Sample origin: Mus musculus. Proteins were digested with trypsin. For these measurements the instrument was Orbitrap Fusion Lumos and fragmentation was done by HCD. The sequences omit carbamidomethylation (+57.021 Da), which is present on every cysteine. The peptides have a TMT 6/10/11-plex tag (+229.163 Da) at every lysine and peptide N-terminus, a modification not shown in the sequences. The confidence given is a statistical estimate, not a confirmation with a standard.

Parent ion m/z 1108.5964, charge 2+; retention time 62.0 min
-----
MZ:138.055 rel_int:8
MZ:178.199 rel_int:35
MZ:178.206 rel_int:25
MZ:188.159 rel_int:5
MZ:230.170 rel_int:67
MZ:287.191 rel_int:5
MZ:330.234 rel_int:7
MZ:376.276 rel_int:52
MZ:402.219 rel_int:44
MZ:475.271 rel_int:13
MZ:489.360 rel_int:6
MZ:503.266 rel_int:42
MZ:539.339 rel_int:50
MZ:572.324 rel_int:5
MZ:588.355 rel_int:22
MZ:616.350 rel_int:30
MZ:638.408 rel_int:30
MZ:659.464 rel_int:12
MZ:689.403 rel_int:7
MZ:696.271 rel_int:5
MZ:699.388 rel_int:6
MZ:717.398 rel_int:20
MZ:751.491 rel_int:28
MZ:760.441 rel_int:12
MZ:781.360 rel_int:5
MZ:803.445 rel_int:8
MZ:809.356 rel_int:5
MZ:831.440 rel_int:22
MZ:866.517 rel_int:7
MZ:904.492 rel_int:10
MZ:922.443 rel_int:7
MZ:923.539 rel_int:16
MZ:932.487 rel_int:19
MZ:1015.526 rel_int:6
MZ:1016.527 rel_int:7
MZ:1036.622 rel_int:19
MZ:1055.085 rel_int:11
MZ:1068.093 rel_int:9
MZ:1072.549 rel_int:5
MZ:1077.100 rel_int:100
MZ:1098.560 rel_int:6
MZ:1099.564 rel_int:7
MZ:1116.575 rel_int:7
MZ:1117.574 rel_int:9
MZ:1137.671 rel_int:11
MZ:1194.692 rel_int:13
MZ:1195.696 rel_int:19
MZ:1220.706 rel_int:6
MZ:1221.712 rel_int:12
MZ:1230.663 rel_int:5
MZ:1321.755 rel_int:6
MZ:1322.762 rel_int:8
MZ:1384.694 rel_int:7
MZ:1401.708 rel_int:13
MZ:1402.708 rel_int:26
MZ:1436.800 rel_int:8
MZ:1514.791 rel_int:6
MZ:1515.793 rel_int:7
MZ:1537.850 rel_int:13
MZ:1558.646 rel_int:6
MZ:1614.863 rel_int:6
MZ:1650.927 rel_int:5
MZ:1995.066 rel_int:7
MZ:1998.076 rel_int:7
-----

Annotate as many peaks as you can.
ion	m/z
y1+	376.28
y2+	539.34
y3+	638.41
y4+	751.49
y5+	866.52
y6+	923.54
y7+	1036.62
y8+	1137.67
b1+	287.19
b2+	402.22
b3+	503.27
b4+	616.35
b5+	717.40
b6+	831.44
b7+	932.49
y9-CH4SO+	1220.71
y10-CH4SO+	1321.76
b5-H2O+	699.39
b8-CH4SO+	1015.53
b9-CH4SO+	1116.58
b12-CH4SO+	1401.71
b13-CH4SO+	1514.79
a3+	475.27
a4+	588.36
a5+	689.40
a6+	803.45
a7+	904.49
tag ion	230.17
b8-CH4SO+ 13C	1016.53
b9-CH4SO+ 13C	1117.57
y10-CH4SO+ 13C	1322.76
b13-CH4SO+ 13C	1515.79

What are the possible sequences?
GDTITNTM(ox)TLGDIVYK
Conf.: 99%
Close rivals: n/a

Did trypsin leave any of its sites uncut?
Missed cleavages: none.

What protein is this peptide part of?
Fatty acid-binding protein, liver (Fabp1, P12710), residues 106 to 121.